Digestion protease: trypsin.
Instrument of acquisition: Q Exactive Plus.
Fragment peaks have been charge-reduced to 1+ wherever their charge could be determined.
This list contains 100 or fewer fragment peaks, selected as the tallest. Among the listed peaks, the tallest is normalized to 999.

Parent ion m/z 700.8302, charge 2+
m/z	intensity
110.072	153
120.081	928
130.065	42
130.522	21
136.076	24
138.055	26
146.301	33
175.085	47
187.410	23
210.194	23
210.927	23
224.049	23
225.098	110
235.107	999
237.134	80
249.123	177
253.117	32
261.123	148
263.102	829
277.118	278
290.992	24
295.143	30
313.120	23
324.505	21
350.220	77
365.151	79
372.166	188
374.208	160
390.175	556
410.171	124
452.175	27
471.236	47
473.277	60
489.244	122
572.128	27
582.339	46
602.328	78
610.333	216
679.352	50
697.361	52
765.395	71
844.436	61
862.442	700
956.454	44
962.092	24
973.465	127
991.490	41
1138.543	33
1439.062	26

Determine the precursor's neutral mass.
1399.646 Da, the result of (m/z minus 1.00728) times 2.

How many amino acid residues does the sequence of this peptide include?
11 residues.

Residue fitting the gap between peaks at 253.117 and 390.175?
The spacing of 137.058 matches histidine (H), whose residue mass is 137.059.

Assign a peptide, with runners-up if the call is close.
1. DFFEPYLVHSF	near certain

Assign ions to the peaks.
imm H 110.072
imm F 120.081
imm Y 136.076
int HS 225.098
a2 235.107
int VH 237.134
int FE-CO 249.123
y2 253.117
int PY 261.123
b2 263.102
int FE 277.118
int FF 295.143
int LVH 350.220
y3-H2O 372.166
int PYL 374.208
y3 390.175
b3 410.171
y4-H2O 471.236
int PYLV 473.277
y4 489.244
y5 602.328
int PYLVH 610.333
int PYLVHS 697.361
y6 765.395
y7-H2O 844.436
y7 862.442
y8-H2O 973.465
y8 991.490
y9 1138.543

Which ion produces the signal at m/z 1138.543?
mz=1138.543; ion=y9; description=the last 9 residues (FEPYLVHSF), charge 1+

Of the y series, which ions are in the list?
y2, y3, y4, y5, y6, y7, y8 and y9.